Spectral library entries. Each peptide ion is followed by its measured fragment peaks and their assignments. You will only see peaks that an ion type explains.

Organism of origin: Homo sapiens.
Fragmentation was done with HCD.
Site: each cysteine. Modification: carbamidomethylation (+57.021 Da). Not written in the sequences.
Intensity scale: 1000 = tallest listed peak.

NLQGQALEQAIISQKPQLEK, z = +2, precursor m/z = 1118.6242
101.071, 190 "imm. Q"
129.103, 160 "y1-18"
200.140, 213 "a2"
228.135, 154 "b2"
356.195, 248 "b3"
385.186, 85 "internal-QGQA"
389.242, 79 "y3"
541.278, 142 "b5"
595.288, 221 "b6-17"
612.311, 273 "b6"
614.351, 1000 "y5"
708.368, 192 "b7-17"
725.388, 121 "b7"
742.454, 298 "y6"
854.445, 169 "b8"
870.509, 158 "y7"
941.029, 162 "y17^2+"
941.528, 218 "y17^2+ 13C"
957.536, 740 "y8"
996.555, 228 "y18-17^2+"
1005.060, 300 "y18^2+"
1053.532, 254 "b10"
1070.622, 492 "y9"
1110.114, 469 "parent-17^2+"
1149.614, 135 "b11-17"
1166.623, 239 "b11"
1183.712, 159 "y10"
1184.707, 212 "y10 13C"
1254.752, 269 "y11"
1279.698, 143 "b12"
1382.811, 285 "y12"
1511.833, 357 "y13"
1624.921, 233 "y14"
1695.958, 151 "y15"
Estimated confidence: firm, 99%

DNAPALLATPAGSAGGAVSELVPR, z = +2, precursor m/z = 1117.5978
169.098, 46 "internal-AP"
175.121, 29 "y1"
230.079, 26 "b2"
240.135, 22 "internal-APA"
272.173, 210 "y2"
282.183, 94 "internal-PAL"
301.119, 25 "b3"
371.242, 38 "y3"
452.181, 78 "b5-17"
466.304, 78 "internal-PALLA"
469.206, 39 "b5"
484.331, 22 "y4"
565.267, 115 "b6-17"
567.349, 75 "internal-PALLAT"
582.287, 141 "b6"
613.382, 29 "y5"
678.347, 105 "b7-17"
695.377, 168 "b7"
700.399, 40 "y6"
748.398, 29 "b8-18"
749.387, 76 "b8-17"
766.410, 92 "b8"
849.447, 44 "b9-18"
850.444, 46 "b9-17"
867.461, 136 "b9"
967.542, 35 "y21^2+"
984.547, 74 "y10"
1142.636, 34 "y12"
1199.643, 46 "y13"
1367.737, 1000 "y15"
1468.792, 227 "y16"
1539.829, 264 "y17"
1652.898, 67 "y18"
Estimated confidence: firm, 98%